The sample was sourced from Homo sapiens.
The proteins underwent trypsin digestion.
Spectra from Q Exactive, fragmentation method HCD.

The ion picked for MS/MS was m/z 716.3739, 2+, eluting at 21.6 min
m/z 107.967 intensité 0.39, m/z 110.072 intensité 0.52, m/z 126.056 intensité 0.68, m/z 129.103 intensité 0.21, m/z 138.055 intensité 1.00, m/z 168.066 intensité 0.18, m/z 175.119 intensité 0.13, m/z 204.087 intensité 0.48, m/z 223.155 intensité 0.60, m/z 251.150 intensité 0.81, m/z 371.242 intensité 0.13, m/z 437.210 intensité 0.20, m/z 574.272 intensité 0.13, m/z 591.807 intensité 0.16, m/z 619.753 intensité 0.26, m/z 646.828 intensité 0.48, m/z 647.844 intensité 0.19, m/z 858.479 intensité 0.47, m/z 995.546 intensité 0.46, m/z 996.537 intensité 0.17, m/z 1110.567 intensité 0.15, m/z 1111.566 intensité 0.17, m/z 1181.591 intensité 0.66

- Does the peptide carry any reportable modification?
  No, nothing to report.

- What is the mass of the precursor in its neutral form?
  By the relation M = (m/z − 1.00728) × 2, M is 1430.733 Da.

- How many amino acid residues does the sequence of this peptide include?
  A total of 13 residues.

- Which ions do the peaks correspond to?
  {"imm. H": 110.07, "y1": 175.12, "a2": 223.16, "b2": 251.15, "b4": 437.21, "b5": 574.27, "y12++": 647.84, "y8": 858.48, "y9": 995.55, "y10": 1110.57, "b11-H2O": 1111.57, "y11": 1181.59}

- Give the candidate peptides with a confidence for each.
  HLADHGQLSGIQR, 0.99